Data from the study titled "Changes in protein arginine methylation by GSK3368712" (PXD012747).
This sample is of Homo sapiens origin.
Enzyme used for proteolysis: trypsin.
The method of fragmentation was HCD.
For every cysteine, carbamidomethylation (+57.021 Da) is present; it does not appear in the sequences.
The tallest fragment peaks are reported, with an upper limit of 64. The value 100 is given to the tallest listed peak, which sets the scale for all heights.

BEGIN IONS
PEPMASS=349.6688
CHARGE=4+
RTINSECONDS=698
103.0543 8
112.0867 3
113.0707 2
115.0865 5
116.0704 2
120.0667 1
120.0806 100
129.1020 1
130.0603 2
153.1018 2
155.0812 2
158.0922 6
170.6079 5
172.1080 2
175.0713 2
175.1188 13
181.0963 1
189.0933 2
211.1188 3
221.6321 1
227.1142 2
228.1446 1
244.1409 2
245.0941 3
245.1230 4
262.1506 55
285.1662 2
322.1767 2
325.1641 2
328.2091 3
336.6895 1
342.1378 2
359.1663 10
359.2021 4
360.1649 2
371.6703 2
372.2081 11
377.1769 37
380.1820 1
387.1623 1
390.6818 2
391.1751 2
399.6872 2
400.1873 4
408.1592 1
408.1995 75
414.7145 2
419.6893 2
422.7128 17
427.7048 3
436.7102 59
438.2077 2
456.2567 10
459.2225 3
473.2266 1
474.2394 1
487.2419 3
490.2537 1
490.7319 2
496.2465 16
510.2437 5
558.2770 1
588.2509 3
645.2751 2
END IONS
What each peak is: 175.1188 (y1 +R) | 262.1506 (y2 +S) | 377.1769 (y3 +D) | 189.0933 (y3++) | 490.7319 (y9++) | 228.1446 (b2 +GR[Methyl]) | 285.1662 (b3 +G) | 473.2266 (b5 +MG) | 322.1767 (b6++ +R[Methyl]) | 408.1995 (b8++ +GD) | 436.7102 (b9++ +G) | 510.2437 (b10++ +F) | 158.0922 (y1-NH3) | 244.1409 (y2-H2O) | 245.1230 (y2-NH3) | 359.1663 (y3-H2O) | 211.1188 (b2-NH3) | 399.6872 (b8-NH3++) | 427.7048 (b9-H2O++) | 112.0867 (imm R-NH3) | 120.0806 (imm F)
Hits:
* GR[Methyl]GMGR[Methyl]GDGFDSR (90%)
Modified residues: methylation on R2 and methylation on R6
Elemental formula: C55H90N22O19S
Monoisotopic mass: 1394.6473 Da
Share of listed intensity explained: 73%
Bond coverage: 10 of 12
Protein match: SERPINE1 mRNA-binding protein 1 (SERBP1, Q8NC51)
Neutral mass: 1394.646 Da